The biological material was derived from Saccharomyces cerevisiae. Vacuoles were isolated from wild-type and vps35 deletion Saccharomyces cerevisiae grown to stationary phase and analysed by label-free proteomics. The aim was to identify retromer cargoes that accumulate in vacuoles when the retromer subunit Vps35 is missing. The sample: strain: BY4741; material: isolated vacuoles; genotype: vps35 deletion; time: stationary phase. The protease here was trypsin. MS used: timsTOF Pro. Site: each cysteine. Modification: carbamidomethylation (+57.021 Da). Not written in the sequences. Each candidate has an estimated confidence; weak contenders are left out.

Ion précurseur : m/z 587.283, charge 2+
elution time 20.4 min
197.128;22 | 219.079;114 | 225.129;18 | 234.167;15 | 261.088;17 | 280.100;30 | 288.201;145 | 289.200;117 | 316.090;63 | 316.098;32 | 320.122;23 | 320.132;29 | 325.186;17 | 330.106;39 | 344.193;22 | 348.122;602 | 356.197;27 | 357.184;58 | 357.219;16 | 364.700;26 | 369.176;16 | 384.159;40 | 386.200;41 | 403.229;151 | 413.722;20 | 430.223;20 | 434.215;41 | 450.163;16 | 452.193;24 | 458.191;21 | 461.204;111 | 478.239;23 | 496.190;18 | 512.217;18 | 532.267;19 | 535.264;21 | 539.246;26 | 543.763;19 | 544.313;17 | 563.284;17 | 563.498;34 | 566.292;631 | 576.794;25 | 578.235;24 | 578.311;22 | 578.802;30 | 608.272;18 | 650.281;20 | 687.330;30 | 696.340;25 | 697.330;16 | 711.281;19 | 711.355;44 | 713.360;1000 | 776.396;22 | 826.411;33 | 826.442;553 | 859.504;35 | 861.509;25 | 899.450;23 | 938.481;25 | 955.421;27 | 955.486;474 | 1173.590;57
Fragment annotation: 288.201 y2 +IR; 403.229 y3 +D; 566.292 y4 +Y; 713.360 y5 +F; 357.184 y5 2+; 826.442 y6 +L; 413.722 y6 2+; 955.486 y7 +E; 478.239 y7 2+; 543.763 y8 2+ +M; 219.079 b2 +SM; 348.122 b3 +E; 461.204 b4 +L; 608.272 b5 +F; 386.200 y3-NH3; 696.340 y5-NH3; 330.106 b3-H2O; 320.132 a3; 261.088 internal ME; 539.246 internal LFYD
Likeliest peptide: SMELFYDIR, firm
Chemical formula: C53H80N12O16S
Calculated mass: 1172.5536 Da
Share of listed intensity explained: 77%
From protein: Nucleoporin NUP192 (NUP192, P47054)
Species: Saccharomyces cerevisiae
Measured neutral mass: 1172.551 Da